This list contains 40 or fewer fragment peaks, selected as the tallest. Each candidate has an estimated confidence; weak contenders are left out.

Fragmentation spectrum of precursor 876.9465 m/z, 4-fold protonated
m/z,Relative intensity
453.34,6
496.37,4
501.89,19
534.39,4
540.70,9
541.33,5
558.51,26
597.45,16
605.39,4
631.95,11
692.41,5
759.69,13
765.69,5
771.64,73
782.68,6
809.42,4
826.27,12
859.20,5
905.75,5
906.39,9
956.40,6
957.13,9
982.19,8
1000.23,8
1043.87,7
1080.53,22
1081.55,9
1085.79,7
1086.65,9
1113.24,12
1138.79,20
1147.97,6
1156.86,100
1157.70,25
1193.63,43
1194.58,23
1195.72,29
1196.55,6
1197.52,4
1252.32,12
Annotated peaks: y3 +SAK[TMT6plex] (534.39), y4 +A (605.39), y6^2+ +HY (453.34), y7^2+ +P (501.89), y8^2+ +L (558.51), y9^2+ +F (631.95), y12^2+ +STL (782.68), y13^2+ +S (826.27), y14^2+ +C[Carbamidomethyl] (906.39), y15^2+ +T (956.40), y16^2+ +S (1000.23), y17^2+ +S (1043.87), y19^2+ +PE (1156.86), y19^3+ (771.64), y20^3+ +L (809.42), b4 (692.41), b8 (1080.53), b9 +L (1193.63), b9^2+ (597.45), b20^2+ (1195.72), b21^2+ +L (1252.32), b19-H2O^2+ (1113.24), b8 iso1 (1081.55), b9 iso1 (1194.58)
What it could be:
* [TMT6plex]-LGYETTDALPESSTC[Carbamidomethyl]SSTLFLPHYASAK[TMT6plex]	99%
Modified residues: a TMT 6/10/11-plex tag on the N-terminus, carbamidomethylation on C15 and a TMT 6/10/11-plex tag on K28 | Molecular formula: C150[13C]8H244N34[15N]2O51S | Theoretical neutral mass: 3503.7536 Da | Precursor mass error: +0.9 ppm | Intensity explained: 77% | Bond coverage: 15 of 27 | Protein match: E3 ubiquitin-protein ligase HECTD3 (HECTD3, Q5T447) | Protein positions: 809-836 | Taxon: Homo sapiens | Observed mass: 3503.757 Da | Order taken from the database: L1-E4, T5-A8, P10-E11, S17-L19, H23-Y24, S26-K28

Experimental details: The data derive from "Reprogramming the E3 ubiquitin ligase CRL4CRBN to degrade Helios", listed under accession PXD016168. The sample derives from Homo sapiens. Protease: trypsin. Spectra were recorded on Orbitrap Fusion Lumos using CID fragmentation. Fragments were measured at unit resolution, so match them within 0.5 m/z.